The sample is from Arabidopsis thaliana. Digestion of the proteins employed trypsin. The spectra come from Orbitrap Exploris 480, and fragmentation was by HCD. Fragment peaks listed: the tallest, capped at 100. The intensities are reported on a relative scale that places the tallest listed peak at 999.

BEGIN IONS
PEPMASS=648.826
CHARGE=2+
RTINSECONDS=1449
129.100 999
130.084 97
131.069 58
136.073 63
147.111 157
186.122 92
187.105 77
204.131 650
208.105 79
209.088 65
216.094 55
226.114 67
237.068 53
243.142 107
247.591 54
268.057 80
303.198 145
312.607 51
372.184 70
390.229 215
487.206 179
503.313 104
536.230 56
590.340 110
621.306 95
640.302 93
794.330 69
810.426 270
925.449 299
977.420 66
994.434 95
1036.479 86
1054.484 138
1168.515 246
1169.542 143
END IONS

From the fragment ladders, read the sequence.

Taking the precursor at m/z 648.826 with its charge of 2+, we get a neutral mass of 1295.637 Da.

Stepping through the y ions from the C-terminus, beginning from water plus a proton (19.018):
y1 147.111: +128.093 = K
y2 204.131: +57.020 = G
y3 303.198: +99.067 = V
y4 390.229: +87.031 = S
y5 503.313: +113.084 = L/I
y6 590.340: +87.027 = S
y8 810.426: +220.086 = tentatively G + Y, order unknown
y9 925.449: +115.023 = D
y10 1054.484: +129.035 = E
Final y -> MH+: 242.16 = a gap (residues unknown)

b fragments, read from the N-terminus, starting with one proton (1.007):
b2 243.142: +242.135 = tentatively E + L/I, or K + N, order unknown
b3 372.184: +129.042 = E
b4 487.206: +115.022 = D
b(n) 794.330: +307.124 = a gap (residues unknown)
b(n) 994.434: +200.104 = tentatively L/I + S, or T + V, order unknown
Mass difference, last b ion to MH+ minus H2O: 284.20 = tentatively K + R, order unknown

These steps get as far as (242.135 Da)ED(220.086 Da)SLSVGK, leaving the gaps open. L = Leu or Ile.

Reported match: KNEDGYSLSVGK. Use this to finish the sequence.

242.135 = KN (calculated 242.138)
220.086 = GY (calculated 220.085)
The peptide's calculated mass is 1295.636 Da.

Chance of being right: 99%
Peak labels:
129.100,y1-H2O
130.084,y1-NH3
136.073,imm(Y)
147.111,y1
186.122,y2-H2O
187.105,y2-NH3
204.131,y2
226.114,b2-NH3
243.142,b2
303.198,y3
372.184,b3
390.229,y4
487.206,b4
503.313,y5
590.340,y6
640.302,p-NH3^2+
794.330,b7
810.426,y8
925.449,y9
994.434,b9
1036.479,y10-H2O
1054.484,y10